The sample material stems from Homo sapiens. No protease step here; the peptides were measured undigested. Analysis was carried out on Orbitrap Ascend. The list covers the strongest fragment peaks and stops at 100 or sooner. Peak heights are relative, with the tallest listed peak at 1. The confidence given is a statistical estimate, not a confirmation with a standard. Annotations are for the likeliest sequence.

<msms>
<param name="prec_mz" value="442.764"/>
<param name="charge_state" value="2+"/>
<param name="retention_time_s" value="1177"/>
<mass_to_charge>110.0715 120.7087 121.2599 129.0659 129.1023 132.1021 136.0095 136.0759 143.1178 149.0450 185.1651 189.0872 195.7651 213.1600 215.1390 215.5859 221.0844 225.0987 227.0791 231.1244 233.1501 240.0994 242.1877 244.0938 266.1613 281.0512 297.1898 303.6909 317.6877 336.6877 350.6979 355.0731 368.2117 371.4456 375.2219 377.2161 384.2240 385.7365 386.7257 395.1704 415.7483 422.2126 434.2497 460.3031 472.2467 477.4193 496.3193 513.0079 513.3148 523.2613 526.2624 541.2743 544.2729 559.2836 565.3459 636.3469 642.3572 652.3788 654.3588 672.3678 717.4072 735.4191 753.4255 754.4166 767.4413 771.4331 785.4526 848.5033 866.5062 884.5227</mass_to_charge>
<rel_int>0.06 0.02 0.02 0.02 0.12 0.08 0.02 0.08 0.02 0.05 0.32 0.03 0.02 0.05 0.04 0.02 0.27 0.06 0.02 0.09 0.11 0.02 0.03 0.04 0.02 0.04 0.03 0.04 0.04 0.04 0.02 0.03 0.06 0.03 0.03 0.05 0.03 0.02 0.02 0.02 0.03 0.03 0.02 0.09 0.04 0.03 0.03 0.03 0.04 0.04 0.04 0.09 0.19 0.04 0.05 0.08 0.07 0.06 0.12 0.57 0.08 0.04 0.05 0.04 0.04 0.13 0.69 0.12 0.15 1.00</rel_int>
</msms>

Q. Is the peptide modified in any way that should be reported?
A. Modifications to report: none.

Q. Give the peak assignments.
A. 132.1021 is y(1) +L, 233.1501 is y(2) +T, 544.2729 is y(5) +HSS, 672.3678 is y(6) +K, 336.6877 is y(6)^2, 785.4526 is y(7) +L, 213.1600 is b(2) +VL, 565.3459 is b(5) +KHS, 652.3788 is b(6) +S, 753.4255 is b(7) +T, 377.2161 is b(7)^2, 215.1390 is y(2)-18, 526.2624 is y(5)-18, 654.3588 is y(6)-18, 767.4413 is y(7)-18, 384.2240 is y(7)-18^2, 460.3031 is b(4)-18, 317.6877 is b(6)-18^2, 735.4191 is b(7)-18, 368.2117 is b(7)-18^2, 185.1651 is a(2), 434.2497 is parent-17^2, 884.5227 is parent, 189.0872 is ST internal, 225.0987 is HS internal, 242.1877 is LK internal, 266.1613 is KH internal, 110.0715 is imm(H)

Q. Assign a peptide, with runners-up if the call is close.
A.
* VLKHSSTL (99%)

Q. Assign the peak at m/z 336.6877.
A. Ion y(6)^2 is the peak at m/z 336.6877: the last 6 residues (KHSSTL), charge 2+.

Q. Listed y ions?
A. y1, y2, y5, y6 and y7.